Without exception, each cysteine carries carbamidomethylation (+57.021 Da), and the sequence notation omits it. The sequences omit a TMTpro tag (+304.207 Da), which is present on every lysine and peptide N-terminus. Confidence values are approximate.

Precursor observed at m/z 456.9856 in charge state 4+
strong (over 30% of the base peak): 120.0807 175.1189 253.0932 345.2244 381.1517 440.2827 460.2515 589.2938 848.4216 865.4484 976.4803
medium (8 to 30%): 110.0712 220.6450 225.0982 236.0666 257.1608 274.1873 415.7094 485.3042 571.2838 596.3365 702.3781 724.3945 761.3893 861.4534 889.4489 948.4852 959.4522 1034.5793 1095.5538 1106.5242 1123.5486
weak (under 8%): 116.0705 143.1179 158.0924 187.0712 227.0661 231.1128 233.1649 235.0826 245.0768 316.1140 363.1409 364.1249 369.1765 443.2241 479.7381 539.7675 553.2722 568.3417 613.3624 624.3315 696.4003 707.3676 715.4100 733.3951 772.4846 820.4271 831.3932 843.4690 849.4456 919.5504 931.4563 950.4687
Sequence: DHQYQFLEDAVR
Assignment confidence: confident
Chemical formula: C75[13C]7H122N20[15N]2O25
Mass error: +0.3 ppm
Explained intensity: 62%
Bonds covered: 8 of 11
Precursor neutral mass: 1823.913 Da
Residues the ladder does not order: D1-Y4
Identified fragments: 110.0712 = immonium H, 120.0807 = immonium F, 158.0924 = y(1)-NH3, 175.1189 = y(1), 187.0712 = internal-DA, 227.0661 = internal-ED-H2O, 245.0768 = internal-ED, 257.1608 = y(2)-NH3, 274.1873 = y(2), 316.1140 = internal-EDA, 345.2244 = y(3), 415.7094 = b(4)-H2O^2+, 443.2241 = y(4)-NH3, 460.2515 = y(4), 479.7381 = b(5)-H2O^2+, 553.2722 = b(6)-H2O^2+, 571.2838 = y(5)-H2O, 589.2938 = y(5), 702.3781 = y(6), 820.4271 = a(4), 831.3932 = b(4)-NH3, 848.4216 = b(4), 849.4456 = y(7), 948.4852 = a(5), 959.4522 = b(5)-NH3, 976.4803 = b(5), 1095.5538 = a(6), 1106.5242 = b(6)-NH3, 1123.5486 = b(6)

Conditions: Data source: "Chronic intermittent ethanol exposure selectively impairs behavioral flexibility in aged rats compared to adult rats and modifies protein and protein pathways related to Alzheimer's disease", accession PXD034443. The sample was obtained from Rattus norvegicus. Conditions of this sample: material: hippocampus; time: young adult (8 weeks old at start); tmt mix: ethanol gavage and water gavage rats; fraction: 19. The protein sample was treated with trypsin for digestion. Run on Q Exactive HF.